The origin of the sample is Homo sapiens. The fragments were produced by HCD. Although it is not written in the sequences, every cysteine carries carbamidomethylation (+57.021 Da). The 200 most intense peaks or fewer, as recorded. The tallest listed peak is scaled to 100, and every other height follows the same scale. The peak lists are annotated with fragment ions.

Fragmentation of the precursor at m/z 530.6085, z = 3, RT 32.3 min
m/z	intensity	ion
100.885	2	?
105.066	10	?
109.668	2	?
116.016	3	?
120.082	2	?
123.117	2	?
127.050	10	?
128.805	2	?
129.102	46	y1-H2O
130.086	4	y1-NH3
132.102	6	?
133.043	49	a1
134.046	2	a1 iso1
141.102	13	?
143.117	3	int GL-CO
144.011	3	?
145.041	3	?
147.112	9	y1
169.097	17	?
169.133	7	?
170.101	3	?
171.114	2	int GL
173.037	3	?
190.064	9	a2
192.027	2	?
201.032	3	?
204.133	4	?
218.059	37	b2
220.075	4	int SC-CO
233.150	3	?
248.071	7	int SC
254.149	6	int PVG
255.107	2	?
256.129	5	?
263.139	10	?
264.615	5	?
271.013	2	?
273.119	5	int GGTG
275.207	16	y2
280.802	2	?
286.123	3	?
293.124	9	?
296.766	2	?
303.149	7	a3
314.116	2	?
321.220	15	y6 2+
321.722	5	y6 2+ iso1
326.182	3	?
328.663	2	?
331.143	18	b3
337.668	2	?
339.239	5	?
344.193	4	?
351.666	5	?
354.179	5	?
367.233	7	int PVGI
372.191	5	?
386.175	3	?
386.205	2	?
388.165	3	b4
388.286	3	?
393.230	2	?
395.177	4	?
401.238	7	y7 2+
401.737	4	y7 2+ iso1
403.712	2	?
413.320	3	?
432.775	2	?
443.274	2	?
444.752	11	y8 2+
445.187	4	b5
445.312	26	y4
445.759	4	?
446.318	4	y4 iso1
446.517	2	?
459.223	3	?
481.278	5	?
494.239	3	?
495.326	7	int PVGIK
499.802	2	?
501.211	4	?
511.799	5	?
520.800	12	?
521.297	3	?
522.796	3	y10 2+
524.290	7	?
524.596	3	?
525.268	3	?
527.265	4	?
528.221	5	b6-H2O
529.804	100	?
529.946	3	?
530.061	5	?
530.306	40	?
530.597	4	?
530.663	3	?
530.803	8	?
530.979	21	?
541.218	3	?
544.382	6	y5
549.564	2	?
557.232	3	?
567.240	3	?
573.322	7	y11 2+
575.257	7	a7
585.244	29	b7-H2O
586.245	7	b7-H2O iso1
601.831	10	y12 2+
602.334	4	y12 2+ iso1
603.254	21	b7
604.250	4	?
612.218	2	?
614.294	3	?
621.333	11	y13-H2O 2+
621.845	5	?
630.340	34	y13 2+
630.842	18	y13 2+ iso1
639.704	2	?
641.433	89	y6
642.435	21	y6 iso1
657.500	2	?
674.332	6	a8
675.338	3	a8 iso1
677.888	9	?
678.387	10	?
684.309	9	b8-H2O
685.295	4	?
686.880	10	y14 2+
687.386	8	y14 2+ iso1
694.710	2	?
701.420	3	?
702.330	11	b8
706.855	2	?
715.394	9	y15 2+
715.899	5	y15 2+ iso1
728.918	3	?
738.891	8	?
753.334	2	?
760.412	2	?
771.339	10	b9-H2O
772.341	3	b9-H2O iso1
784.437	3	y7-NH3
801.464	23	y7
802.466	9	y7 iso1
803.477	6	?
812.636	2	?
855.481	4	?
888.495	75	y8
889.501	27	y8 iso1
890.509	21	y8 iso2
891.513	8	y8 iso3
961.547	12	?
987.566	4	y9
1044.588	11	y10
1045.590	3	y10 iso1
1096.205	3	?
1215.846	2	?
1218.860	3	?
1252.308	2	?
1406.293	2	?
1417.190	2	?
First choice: CGLGGTGVSCPVGIKK (firm)
Mods: only the fixed ones; Molecular formula: C66H116N20O21S2; Mass error: -1.8 ppm; Protein match: Mitochondrial peptide methionine sulfoxide reductase (MSRA, Q9UJ68); Organism: Homo sapiens; Order not shown by the fragments: G13-I14